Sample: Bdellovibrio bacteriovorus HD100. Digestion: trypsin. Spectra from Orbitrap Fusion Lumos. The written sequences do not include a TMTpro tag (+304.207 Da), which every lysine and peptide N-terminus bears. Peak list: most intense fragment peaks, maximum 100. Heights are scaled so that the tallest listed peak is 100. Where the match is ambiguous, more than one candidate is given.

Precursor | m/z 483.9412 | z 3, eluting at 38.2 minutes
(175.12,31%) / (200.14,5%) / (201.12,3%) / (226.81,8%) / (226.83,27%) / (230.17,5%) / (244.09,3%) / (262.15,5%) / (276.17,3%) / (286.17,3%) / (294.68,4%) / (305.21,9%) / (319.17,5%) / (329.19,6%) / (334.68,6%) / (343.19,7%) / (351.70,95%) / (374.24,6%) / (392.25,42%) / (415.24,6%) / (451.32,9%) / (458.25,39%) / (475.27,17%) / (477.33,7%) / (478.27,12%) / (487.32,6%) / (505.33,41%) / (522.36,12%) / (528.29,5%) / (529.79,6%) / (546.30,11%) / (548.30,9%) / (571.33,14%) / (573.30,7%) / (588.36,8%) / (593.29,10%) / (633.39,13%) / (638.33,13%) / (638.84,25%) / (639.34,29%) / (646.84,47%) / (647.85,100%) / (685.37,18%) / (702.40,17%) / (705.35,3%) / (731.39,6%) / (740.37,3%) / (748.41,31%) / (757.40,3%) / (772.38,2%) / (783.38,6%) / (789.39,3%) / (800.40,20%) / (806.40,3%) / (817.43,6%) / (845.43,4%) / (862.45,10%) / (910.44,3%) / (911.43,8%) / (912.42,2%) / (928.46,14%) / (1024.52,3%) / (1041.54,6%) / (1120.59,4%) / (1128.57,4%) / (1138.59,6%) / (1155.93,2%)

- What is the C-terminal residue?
  Arginine, symbol R.

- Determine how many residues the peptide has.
  Length: 10 residues.

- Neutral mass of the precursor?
  With 1.00728 as the proton mass, (m/z − 1.00728) × 3 = 1448.802 Da.

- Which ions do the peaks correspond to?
  175.12 y1 +R, 475.27 y4 +GSR, 588.36 y5 +L, 294.68 y5++, 702.40 y6 +N, 351.70 y6++, 817.43 y7 +D, 529.79 y9++ +LQ, 392.25 b1 +S, 505.33 b2 +L, 633.39 b3 +Q, 748.41 b4 +D, 862.45 b5 +N, 458.25 y4-NH3, 571.33 y5-NH3, 286.17 y5-NH3++, 685.37 y6-NH3, 343.19 y6-NH3++, 800.40 y7-NH3, 928.46 y8-NH3, 1041.54 y9-NH3, 487.32 b2-H2O, 731.39 b4-NH3, 845.43 b5-NH3, 477.33 a2, 478.27 prec-NH3+++, 244.09 int QD, 305.21 intact tag

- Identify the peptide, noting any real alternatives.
  SLQDNLGSRR (confidence 99%)

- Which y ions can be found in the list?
  y1, y4, y5, y6, y7 and y9.